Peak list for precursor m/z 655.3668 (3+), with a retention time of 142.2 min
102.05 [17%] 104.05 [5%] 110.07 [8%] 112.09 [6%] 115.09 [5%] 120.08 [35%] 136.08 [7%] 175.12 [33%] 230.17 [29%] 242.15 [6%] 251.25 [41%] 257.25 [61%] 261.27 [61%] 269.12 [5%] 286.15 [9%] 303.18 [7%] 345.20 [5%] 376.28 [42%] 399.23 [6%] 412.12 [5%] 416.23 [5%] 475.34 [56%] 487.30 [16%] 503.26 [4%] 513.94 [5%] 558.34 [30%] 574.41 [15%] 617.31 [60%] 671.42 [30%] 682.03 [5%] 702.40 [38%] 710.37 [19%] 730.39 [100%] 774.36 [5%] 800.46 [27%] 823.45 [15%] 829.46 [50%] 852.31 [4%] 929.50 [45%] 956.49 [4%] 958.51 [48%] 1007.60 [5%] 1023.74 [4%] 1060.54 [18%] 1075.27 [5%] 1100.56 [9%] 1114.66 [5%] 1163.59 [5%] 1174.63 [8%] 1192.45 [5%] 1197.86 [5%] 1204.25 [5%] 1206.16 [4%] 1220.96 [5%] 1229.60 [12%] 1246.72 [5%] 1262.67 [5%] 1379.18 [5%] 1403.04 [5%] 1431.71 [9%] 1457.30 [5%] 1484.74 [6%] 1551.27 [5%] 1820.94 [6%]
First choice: [TMT6plex]-DASGGLVEFGNNVVK[TMT6plex], firm
PTMs: a TMT 6/10/11-plex tag on the N-terminus and a TMT 6/10/11-plex tag on K15 | Elemental formula: C81[13C]8H144N20[15N]2O27 | Calculated monoisotopic mass: 1963.0780 Da | Cleavages seen: 10 of 14 | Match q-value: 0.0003 | Protein match: Integrin alpha 9 (MGAL_10B013679, A0A8B6HJY6) | Residues: 220-234 | Protein's organism: Mytilus galloprovincialis | Measured neutral mass: 1963.079 Da | Order taken from the database: F9-N12
Assignments:
mz,ion
730.39,b6
617.31,b5
475.34,y2
829.46,b7
958.51,b8
376.28,y1
702.40,a6
120.08,F immonium
230.17,tag ion
102.05,E immonium
574.41,y3
416.23,b2
345.20,b1
503.26,b3
Looks chimeric with: [TMT6plex]-M[Oxidation]REELMEELAALQR (3+, m/z 655.34): y1 175.12, y2 303.18, y4 487.30, y5 558.34, y6 671.42, y7 800.46, y8 929.50, y9 1060.54, y12 1431.71

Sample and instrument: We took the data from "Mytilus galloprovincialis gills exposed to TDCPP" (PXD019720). The sample was prepared from Mytilus galloprovincialis. Sample details: run type: fraction series; material: gills; mixed conditions: control, solvent control (acetone) and TDCPP 10 µg/L at 7 and 28 days; extract: high pH reversed-phase peptide fraction; fraction: fraction 4. Protease for the digest: trypsin. Mass spectrometer: LTQ Orbitrap Elite.